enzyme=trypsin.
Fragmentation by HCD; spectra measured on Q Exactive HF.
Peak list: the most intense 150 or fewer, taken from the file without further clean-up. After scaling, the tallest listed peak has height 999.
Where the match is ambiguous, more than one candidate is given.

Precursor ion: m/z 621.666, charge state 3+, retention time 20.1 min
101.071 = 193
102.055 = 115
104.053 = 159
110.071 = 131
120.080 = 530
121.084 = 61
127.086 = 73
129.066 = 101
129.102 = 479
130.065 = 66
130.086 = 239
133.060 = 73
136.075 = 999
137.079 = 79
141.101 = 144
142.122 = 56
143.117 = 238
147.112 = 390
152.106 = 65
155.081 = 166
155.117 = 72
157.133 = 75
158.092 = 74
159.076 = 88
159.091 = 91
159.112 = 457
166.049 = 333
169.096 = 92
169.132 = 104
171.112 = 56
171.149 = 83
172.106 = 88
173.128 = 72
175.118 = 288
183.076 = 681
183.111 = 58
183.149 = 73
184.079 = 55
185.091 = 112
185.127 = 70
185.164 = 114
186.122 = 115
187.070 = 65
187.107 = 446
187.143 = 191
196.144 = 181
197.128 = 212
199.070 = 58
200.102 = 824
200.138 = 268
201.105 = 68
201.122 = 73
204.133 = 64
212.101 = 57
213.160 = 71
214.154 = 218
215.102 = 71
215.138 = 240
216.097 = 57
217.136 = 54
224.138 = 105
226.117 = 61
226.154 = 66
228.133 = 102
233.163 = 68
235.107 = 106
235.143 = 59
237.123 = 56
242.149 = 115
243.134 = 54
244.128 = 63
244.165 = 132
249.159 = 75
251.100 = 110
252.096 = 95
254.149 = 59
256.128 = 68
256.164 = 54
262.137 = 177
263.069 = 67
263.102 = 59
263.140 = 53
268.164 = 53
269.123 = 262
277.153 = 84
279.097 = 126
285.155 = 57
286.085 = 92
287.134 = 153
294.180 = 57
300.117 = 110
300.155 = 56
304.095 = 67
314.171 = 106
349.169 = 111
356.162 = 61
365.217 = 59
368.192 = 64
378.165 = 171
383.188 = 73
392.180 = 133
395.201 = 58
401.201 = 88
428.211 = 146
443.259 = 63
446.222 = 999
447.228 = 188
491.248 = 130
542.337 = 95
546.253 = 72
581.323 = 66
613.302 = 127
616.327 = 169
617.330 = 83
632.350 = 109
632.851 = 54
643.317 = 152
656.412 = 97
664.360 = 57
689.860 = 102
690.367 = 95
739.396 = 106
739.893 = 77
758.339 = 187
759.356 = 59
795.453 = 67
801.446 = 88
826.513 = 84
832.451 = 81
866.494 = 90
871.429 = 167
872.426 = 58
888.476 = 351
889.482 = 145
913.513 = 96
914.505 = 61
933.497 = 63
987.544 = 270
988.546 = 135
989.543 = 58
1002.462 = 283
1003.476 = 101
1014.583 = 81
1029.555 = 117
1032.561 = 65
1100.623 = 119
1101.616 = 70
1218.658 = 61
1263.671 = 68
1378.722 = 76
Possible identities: {"AQSVVDYLVSK(cam)GIPSDK": "75%"}
Precursor neutral mass: 1861.976 Da
Interpreted peaks:
Imm-Q	101.071
y_1-18	129.102
y_1-17	130.086
Imm-Y	136.075
Imm-Y+i	137.079
y_1	147.112
a_2	172.106
b_2-17	183.076
b_2-17+i	184.079
b_2	200.102
b_2+i	201.105
y_4-17^2	215.102
y_2-18	244.128
y_2	262.137
y_2+i	263.140
internal-GIP	268.164
b_3-18	269.123
b_3	287.134
internal-PSD	300.117
y_6-17^2	300.155
internal-VVD	314.171
y_3	349.169
b_4-18	368.192
internal-VDY	378.165
internal-DYL	392.180
internal-SVVD	401.201
y_4-18	428.211
internal-SK(cam)GI	443.259
y_4	446.222
y_4+i	447.228
internal-VDYL	491.248
y_6	616.327
y_6+i	617.330
y_11^2	632.350
y_11^2+i	632.851
y_12^2	689.860
y_12^2+i	690.367
y_13^2	739.396
y_13^2+i	739.893
y_7	801.446
y_15^2	832.451
y_8	888.476
y_8+i	889.482
y_9	987.544
y_9+i	988.546
y_9+2i	989.543
y_10	1100.623
y_11	1263.671
y_12	1378.722